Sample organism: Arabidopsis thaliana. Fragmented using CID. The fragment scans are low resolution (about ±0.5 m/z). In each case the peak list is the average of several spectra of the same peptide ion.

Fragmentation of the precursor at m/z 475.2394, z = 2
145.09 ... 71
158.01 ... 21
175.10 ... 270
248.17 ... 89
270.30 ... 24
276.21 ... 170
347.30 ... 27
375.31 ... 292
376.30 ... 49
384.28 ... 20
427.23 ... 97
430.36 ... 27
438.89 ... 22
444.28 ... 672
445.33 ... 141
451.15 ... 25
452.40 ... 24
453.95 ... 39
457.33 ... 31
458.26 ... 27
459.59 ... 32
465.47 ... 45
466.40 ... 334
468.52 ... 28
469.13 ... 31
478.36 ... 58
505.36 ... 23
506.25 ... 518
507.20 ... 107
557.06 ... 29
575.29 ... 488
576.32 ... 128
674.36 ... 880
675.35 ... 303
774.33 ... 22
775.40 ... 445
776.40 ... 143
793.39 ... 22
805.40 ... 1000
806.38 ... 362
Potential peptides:
1. (itraq4)-MVMPGDR (prob. 0.99)
Formula: C36[13C]3H68N11[15N]O11S2; Calculated monoisotopic mass: 948.4643 Da; Intensity explained: 73%; Cleavages seen: 4 of 6; Source protein: Elongation factor Tu, chloroplastic (TUFA, P17745); Location: 432-438; Species: Arabidopsis thaliana
Identified fragments:
145.09 ... 71 <?>
158.01 ... 21 <?>
175.10 ... 270 <y(1)>
248.17 ... 89 <a(1)>
270.30 ... 24 <?>
276.21 ... 170 <b(1)>
347.30 ... 27 <?>
375.31 ... 292 <b(2)>
376.30 ... 49 <b(2) 13C>
384.28 ... 20 <?>
427.23 ... 97 <y(4)-NH3>
430.36 ... 27 <?>
438.89 ... 22 <?>
444.28 ... 672 <y(4)>
445.33 ... 141 <y(4) 13C>
451.15 ... 25 <?>
452.40 ... 24 <?>
453.95 ... 39 <?>
457.33 ... 31 <?>
458.26 ... 27 <?>
459.59 ... 32 <?>
465.47 ... 45 <?>
466.40 ... 334 <precursor-H2O 2+>
468.52 ... 28 <?>
469.13 ... 31 <?>
478.36 ... 58 <a(3)>
505.36 ... 23 <?>
506.25 ... 518 <b(3)>
507.20 ... 107 <b(3) 13C>
557.06 ... 29 <?>
575.29 ... 488 <y(5)>
576.32 ... 128 <y(5) 13C>
674.36 ... 880 <y(6)>
675.35 ... 303 <y(6) 13C>
774.33 ... 22 <?>
775.40 ... 445 <b(6)>
776.40 ... 143 <b(6) 13C>
793.39 ... 22 <?>
805.40 ... 1000 <?>
806.38 ... 362 <?>